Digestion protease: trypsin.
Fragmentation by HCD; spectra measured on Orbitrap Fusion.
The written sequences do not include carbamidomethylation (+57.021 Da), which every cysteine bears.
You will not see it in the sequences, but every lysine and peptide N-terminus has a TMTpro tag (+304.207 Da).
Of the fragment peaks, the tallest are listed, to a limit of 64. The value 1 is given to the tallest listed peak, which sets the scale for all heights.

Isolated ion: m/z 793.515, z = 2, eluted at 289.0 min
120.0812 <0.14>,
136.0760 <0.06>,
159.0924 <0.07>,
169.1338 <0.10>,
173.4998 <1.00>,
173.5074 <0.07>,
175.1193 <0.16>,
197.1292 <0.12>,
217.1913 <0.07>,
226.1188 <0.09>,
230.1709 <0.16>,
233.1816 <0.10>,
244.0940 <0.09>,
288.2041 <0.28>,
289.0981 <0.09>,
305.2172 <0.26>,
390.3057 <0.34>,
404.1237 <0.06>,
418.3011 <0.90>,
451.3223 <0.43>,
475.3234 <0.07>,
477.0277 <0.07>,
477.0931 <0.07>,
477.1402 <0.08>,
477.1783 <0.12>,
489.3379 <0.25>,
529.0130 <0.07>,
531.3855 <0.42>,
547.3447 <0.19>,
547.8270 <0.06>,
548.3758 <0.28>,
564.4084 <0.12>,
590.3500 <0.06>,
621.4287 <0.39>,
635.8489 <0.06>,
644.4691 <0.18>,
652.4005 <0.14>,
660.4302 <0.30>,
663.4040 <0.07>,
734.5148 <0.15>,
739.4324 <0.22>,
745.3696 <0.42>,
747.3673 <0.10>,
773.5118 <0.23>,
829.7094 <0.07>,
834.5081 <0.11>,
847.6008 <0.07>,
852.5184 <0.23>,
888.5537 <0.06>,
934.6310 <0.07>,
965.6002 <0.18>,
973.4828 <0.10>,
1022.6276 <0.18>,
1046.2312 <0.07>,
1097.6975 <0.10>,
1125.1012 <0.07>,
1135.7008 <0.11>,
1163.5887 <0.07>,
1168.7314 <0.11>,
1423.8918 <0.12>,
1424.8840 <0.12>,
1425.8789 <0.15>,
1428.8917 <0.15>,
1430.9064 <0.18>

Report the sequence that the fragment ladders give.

From precursor m/z 793.515 and charge 2+, the neutral mass comes to 1585.015 Da.

y ladder from the C-terminus, baseline water + proton = 19.018:
y1 451.3223: +432.3045 = K(+304.21)
y2 564.4084: +113.0861 = L/I
y3 621.4287: +57.0203 = G
y4 734.5148: +113.0861 = L/I
y5 847.6008: +113.0860 = L/I
y6 934.6310: +87.0302 = S
y7 1097.6975: +163.0665 = Y
y8 1168.7314: +71.0339 = A
Step from the last y ion to MH+: 417.29 = L/I with the terminal +304.21

b ladder, starting at 1.007 for a proton, read from the N-terminus:
b1 418.3011: +417.2938 = L/I with the terminal +304.21
b2 489.3379: +71.0368 = A
b3 652.4005: +163.0626 = Y
b4 739.4324: +87.0319 = S
b5 852.5184: +113.0860 = L/I
b6 965.6002: +113.0818 = L/I
b7 1022.6276: +57.0274 = G
b8 1135.7008: +113.0732 = L/I
Difference between MH+ less water and the last b ion: 432.31 = K(+304.21)

The peptide matched here is IAYSLLGLK; its mass is calculated as 1585.010 Da. Caveat: nothing in these steps tells L from I.

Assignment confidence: 99%
Peak identities:
| m/z | ion |
|---|---|
| 136.08 | Imm-Y |
| 305.22 | intact tag |
| 390.31 | a1 |
| 418.30 | b1 |
| 451.32 | y1 |
| 489.34 | b2 |
| 564.41 | y2 |
| 621.43 | y3 |
| 652.40 | b3 |
| 734.51 | y4 |
| 739.43 | b4 |
| 834.51 | b5-H2O |
| 847.60 | y5 |
| 852.52 | b5 |
| 934.63 | y6 |
| 965.60 | b6 |
| 1022.63 | b7 |
| 1097.70 | y7 |
| 1135.70 | b8 |
| 1168.73 | y8 |